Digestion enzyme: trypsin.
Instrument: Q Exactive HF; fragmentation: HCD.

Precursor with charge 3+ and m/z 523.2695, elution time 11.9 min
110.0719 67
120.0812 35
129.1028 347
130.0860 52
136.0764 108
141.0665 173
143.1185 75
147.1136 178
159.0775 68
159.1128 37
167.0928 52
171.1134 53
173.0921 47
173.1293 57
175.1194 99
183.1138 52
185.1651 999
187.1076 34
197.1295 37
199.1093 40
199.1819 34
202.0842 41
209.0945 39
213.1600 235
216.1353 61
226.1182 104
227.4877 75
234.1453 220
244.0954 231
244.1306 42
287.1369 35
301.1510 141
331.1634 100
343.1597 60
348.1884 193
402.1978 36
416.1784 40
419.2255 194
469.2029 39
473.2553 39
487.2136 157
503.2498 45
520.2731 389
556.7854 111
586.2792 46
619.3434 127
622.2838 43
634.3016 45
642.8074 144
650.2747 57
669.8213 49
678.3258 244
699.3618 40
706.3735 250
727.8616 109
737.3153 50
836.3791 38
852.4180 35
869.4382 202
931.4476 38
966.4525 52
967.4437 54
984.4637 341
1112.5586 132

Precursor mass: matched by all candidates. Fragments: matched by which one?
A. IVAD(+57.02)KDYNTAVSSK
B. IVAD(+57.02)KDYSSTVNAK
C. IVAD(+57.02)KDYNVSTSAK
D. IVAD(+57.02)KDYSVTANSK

Final answer: D, IVAD(+57.02)KDYSVTANSK.

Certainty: 0.90
Ions assigned: 129.10 y(1)-H2O, 130.09 y(1)-NH3, 136.08 immonium Y, 143.12 int. VA-CO, 147.11 y(1), 159.11 int. SV-CO, 171.11 int. VA, 173.09 int. TA, 185.17 a(2), 187.11 int. SV, 202.08 int. NS, 213.16 b(2), 216.14 y(2)-H2O, 234.15 y(2), 244.10 int. AD(+57.02), 244.13 int. KD, 287.14 int. TAN, 301.15 int. D(+57.02)K, 331.16 y(3)-NH3, 343.16 int. VAD(+57.02), 348.19 y(3), 402.20 y(4)-NH3, 416.18 int. D(+57.02)KD, 419.23 y(4), 487.21 int. AD(+57.02)KD, 503.25 y(5)-NH3, 520.27 y(5), 556.79 y(10) 2+, 619.34 y(6), 642.81 y(11) 2+, 678.33 y(12) 2+, 699.36 b(6), 706.37 y(7), 727.86 y(13) 2+, 852.42 y(8)-NH3, 869.44 y(8), 931.45 b(8)-H2O, 966.45 y(9)-H2O, 967.44 y(9)-NH3, 984.46 y(9), 1112.56 y(10)